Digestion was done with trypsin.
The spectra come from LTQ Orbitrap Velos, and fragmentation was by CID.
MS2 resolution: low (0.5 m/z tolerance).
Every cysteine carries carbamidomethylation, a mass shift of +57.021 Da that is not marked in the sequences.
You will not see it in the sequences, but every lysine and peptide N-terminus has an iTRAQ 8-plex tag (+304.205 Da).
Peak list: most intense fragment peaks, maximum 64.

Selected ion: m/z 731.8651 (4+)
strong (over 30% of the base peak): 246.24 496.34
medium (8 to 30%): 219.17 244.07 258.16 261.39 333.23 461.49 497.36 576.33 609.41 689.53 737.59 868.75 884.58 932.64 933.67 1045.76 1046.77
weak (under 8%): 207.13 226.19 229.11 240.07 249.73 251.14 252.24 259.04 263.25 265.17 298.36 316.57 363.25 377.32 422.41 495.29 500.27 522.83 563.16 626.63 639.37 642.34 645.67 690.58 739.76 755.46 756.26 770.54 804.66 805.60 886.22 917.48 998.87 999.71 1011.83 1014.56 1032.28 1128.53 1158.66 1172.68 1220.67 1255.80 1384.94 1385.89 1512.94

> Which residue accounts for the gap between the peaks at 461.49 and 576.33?
Between the peaks lies a gap of 114.84, matching aspartate (D), for which the residue mass is 115.03.

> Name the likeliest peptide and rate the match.
1. GVDLDQLLDM[Oxidation]SYEQLM[Oxidation]QLYSAR, confident, 99%

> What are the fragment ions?
246.24 = y2, 333.23 = y3, 461.49 = b2, 496.34 = y4, 497.36 = y4 isotope, 576.33 = b3, 609.41 = y5, 689.53 = b4, 690.58 = b4 isotope, 737.59 = y6, 804.66 = b5, 884.58 = y7, 932.64 = b6, 933.67 = b6 isotope, 1045.76 = b7, 1046.77 = b7 isotope, 1255.80 = b9-H2O